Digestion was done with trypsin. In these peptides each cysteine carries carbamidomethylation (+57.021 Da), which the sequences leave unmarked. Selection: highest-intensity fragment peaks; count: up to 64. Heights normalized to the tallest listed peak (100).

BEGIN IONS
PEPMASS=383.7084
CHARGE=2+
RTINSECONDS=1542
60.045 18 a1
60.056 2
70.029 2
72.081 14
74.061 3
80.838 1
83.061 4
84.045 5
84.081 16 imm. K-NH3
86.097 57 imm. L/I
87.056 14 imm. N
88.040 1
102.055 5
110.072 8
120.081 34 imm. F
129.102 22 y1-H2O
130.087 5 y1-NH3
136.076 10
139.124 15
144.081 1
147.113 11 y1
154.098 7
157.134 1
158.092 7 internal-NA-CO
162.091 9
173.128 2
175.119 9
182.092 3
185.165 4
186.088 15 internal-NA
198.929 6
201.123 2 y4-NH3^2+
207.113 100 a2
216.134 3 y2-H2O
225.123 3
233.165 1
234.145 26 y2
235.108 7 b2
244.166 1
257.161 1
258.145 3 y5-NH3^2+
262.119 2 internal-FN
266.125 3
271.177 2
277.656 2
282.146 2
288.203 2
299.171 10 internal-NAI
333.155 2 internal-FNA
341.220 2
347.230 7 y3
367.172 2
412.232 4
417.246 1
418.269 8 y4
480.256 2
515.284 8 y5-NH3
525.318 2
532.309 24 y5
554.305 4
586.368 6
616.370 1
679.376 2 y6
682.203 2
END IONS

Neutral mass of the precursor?
765.402 Da, calculated as (m/z − 1.00728) × 2.

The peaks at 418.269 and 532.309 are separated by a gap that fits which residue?
It works out to 114.040, which fits asparagine (N) (residue mass 114.043).

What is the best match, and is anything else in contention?
SFNAISK
Match probability: 0.99

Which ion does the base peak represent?
It is a2 at m/z 207.113: the first 2 residues (SF), charge 1+, minus CO.

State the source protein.
Titin (A0A5K4F423), residues 6898 to 6904.

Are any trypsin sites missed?
No missed sites.

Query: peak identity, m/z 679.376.
The ion y6 accounts for m/z 679.376: the last 6 residues (FNAISK), charge 1+.